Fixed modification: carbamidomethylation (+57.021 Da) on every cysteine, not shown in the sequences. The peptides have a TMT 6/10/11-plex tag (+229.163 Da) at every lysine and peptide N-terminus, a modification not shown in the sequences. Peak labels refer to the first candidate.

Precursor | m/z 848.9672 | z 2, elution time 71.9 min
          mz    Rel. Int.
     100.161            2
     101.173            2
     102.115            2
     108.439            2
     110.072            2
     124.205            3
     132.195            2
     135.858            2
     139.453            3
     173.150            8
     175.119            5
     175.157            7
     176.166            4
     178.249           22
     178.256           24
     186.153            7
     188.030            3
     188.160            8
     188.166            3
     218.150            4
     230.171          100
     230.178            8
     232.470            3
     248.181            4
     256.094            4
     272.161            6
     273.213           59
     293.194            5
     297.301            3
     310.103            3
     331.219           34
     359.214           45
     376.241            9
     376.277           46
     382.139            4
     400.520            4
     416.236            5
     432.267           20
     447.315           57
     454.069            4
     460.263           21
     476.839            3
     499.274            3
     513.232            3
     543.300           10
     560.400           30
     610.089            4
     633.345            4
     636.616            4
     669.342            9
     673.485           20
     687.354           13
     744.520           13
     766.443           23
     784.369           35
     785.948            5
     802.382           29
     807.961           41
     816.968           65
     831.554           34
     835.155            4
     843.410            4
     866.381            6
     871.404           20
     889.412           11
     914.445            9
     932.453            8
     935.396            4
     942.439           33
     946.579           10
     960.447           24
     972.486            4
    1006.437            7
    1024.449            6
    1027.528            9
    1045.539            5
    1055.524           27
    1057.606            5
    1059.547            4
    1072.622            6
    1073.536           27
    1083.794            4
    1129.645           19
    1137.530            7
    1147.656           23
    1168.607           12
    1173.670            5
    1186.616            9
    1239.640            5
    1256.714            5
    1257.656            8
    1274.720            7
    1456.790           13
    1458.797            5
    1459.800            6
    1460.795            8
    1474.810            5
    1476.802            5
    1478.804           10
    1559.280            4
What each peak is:
whole tag	230.171
internal SAL	272.161
a(1)	331.219
b(1)	359.214
y(1)	376.277
a(2)	432.267
y(2)	447.315
b(2)	460.263
y(3)	560.400
y(4)	673.485
y(5)	744.520
y(6)	831.554
b(5)	866.381
b(6)-H2O	935.396
y(7)	946.579
b(7)-H2O	1006.437
b(7)	1024.449
y(8)-NH3	1057.606
b(8)	1137.530
Candidate: ETM(diox)QDSALIAK
Chance of being right: 0.90
Mods: dioxidation on M3
Molecular formula: C66[13C]8H127N15[15N]2O25S
Share of listed intensity explained: 36%
Backbone bonds with an ion: 9 of 10
Protein: Chaperone protein HtpG (htpG, Q24VT7)
Protein positions: 325-335
Residues whose order the peaks leave open: M3-Q4

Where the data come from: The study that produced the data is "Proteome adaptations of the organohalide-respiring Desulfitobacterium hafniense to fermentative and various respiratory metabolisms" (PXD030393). In terms of species, the sample is from Desulfitobacterium hafniense DCB-2. Experimental condition: strain: DCB-2; material: cells; extract: OFF-Gel peptide fraction; fraction: 01. Protein digestion was performed with trypsin. Fragmentation was carried out by HCD, with Orbitrap Fusion Lumos as the instrument.